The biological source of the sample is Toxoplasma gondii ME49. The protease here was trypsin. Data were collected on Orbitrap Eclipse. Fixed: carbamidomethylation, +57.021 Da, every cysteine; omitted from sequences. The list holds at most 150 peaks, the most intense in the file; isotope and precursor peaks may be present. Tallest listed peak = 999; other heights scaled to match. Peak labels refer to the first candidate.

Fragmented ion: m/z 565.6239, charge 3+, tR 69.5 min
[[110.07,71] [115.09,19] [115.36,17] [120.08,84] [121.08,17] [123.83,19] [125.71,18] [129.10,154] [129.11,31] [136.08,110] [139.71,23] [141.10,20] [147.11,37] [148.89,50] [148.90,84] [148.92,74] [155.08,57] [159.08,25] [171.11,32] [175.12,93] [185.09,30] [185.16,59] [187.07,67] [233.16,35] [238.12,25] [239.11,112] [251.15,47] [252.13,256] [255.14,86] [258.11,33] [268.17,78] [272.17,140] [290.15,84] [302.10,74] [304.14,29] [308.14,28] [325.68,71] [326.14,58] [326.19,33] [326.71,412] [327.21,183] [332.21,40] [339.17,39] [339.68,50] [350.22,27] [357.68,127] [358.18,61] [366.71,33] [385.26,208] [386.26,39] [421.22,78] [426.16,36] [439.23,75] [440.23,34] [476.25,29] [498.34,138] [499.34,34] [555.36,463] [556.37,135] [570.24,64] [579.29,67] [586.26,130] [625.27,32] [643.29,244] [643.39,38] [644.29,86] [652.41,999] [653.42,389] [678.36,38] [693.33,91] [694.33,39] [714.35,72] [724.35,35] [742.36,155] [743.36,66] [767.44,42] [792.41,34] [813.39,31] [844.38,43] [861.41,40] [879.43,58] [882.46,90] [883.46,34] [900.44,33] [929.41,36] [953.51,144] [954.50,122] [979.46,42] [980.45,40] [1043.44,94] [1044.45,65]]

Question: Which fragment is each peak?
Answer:
m/z 110.07: imm H
m/z 155.08: internal PG
m/z 159.08: internal AD-CO
m/z 171.11: internal VA
m/z 175.12: y1
m/z 187.07: internal AD
m/z 239.11: b2
m/z 255.14: y2-NH3
m/z 268.17: internal PGI
m/z 272.17: y2
m/z 302.10: internal ADD
m/z 308.14: b3-H2O
m/z 326.14: b3
m/z 326.71: y6(2+)
m/z 327.21: y6(2+) isotope
m/z 385.26: y3
m/z 386.26: y3 isotope
m/z 421.22: b4-H2O
m/z 439.23: b4
m/z 498.34: y4
m/z 499.34: y4 isotope
m/z 555.36: y5
m/z 556.37: y5 isotope
m/z 579.29: b6-CH4SO
m/z 586.26: b5
m/z 625.27: b6-H2O
m/z 643.29: b6
m/z 644.29: b6 isotope
m/z 652.41: y6
m/z 653.42: y6 isotope
m/z 678.36: b7-CH4SO
m/z 724.35: b7-H2O
m/z 742.36: b7
m/z 743.36: b7 isotope
m/z 767.44: y7
m/z 813.39: b8
m/z 882.46: y8
m/z 883.46: y8 isotope
m/z 953.51: y9
m/z 954.50: y9 isotope
m/z 1043.44: b10
m/z 1044.45: b10 isotope

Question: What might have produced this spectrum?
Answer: THSIM[+15.9949]GVADDPGILPR (confidence 0.99)